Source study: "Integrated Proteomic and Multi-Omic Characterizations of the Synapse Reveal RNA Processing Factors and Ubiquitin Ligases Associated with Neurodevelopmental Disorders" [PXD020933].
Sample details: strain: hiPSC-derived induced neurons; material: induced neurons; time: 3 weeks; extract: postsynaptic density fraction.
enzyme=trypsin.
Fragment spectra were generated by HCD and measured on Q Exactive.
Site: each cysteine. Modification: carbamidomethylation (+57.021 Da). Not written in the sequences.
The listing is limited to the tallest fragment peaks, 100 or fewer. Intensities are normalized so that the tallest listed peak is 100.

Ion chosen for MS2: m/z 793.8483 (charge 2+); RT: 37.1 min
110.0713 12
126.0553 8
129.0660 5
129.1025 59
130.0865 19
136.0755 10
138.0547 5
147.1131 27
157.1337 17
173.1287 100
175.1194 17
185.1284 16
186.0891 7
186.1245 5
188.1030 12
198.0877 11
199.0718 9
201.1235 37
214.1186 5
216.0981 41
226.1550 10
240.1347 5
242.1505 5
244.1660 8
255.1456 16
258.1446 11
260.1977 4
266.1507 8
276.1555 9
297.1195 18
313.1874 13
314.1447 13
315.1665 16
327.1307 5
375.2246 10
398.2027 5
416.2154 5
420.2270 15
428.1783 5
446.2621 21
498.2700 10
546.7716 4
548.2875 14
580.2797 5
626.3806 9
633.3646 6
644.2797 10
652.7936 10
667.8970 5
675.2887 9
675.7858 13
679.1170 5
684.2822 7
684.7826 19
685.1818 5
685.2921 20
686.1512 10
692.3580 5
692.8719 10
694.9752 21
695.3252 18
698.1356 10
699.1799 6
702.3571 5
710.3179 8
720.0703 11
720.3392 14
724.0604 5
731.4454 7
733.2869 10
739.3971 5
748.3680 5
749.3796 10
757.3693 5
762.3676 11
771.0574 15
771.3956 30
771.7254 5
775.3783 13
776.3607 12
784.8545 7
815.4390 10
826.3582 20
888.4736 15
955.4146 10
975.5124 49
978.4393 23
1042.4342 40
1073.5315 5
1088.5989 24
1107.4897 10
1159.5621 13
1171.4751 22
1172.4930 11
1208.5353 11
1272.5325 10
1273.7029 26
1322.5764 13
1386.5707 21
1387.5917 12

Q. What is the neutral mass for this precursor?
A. Evaluating 2 × (m/z − 1.00728) gives 1585.682 Da.

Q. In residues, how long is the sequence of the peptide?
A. Residue count: 13.

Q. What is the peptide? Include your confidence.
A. TVNTESEMM(ox)QCLK (95%)

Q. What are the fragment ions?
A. 147.1131 y1; 260.1977 y2; 420.2270 y3; 548.2875 y4; 695.3252 y5; 826.3582 y6; 955.4146 y7; 1042.4342 y8; 1171.4751 y9; 1272.5325 y10; 1386.5707 y11; 201.1235 b2; 315.1665 b3; 416.2154 b4; 129.1025 y1-H2O; 130.0865 y1-NH3; 762.3676 y6-CH4SO; 978.4393 y8-CH4SO; 1107.4897 y9-CH4SO; 1208.5353 y10-CH4SO; 1322.5764 y11-CH4SO; 684.7826 y11-H2O^2+; 398.2027 b4-H2O; 173.1287 a2; 784.8545 precursor-H2O^2+
Further peaks fit a co-eluting peptide: ALQGQISSQQVAVEK, charge 2, m/z 793.43; its peaks: 185.1284 b2; 276.1555 y2; 313.1874 b3; 375.2246 y3; 446.2621 y4; 498.2700 b5; 888.4736 y8; 975.5124 y9; 1088.5989 y10